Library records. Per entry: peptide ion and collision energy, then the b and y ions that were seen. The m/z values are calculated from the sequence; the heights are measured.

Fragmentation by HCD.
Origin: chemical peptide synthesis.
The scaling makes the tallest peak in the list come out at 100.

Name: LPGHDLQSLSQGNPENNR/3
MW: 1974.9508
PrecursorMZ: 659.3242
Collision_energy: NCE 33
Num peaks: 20
175.119 29 y1
211.144 16 b2
315.154 19 y5(2+)
372.175 8 y6(2+)
403.205 11 y3
424.717 8 b8(2+)
481.259 6 b9(2+)
520.251 14 b5
532.247 16 y4
617.315 14 b12(2+)
629.300 100 y5
743.343 17 y6
761.394 22 b7
800.365 54 y7
844.405 14 b16(2+)
848.426 21 b8
928.423 10 y8
961.510 15 b9
1015.455 17 y9
1048.542 11 b10

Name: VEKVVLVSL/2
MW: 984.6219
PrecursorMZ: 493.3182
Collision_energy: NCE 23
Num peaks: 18
132.102 19 y1
219.134 100 y2
229.118 8 b2
318.202 7 y3
334.721 2 b6(2+)
357.213 2 b3
384.255 6 b7(2+)
427.771 11 b8(2+)
431.286 6 y4
456.282 6 b4
530.355 1 y5
555.350 13 b5
629.423 1 y6
668.434 26 b6
757.518 12 y7
767.503 66 b7
854.535 17 b8
886.561 5 y8

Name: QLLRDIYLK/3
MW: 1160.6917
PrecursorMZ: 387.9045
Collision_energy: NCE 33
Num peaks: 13
147.113 100 y1
212.134 3 y3(2+)
256.171 2 b4(2+)
260.197 53 y2
404.240 19 y6(2+)
423.260 34 y3
460.782 28 y7(2+)
508.300 6 b8(2+)
517.324 8 y8(2+)
536.344 5 y4
626.362 9 b5
651.371 5 y5
739.446 5 b6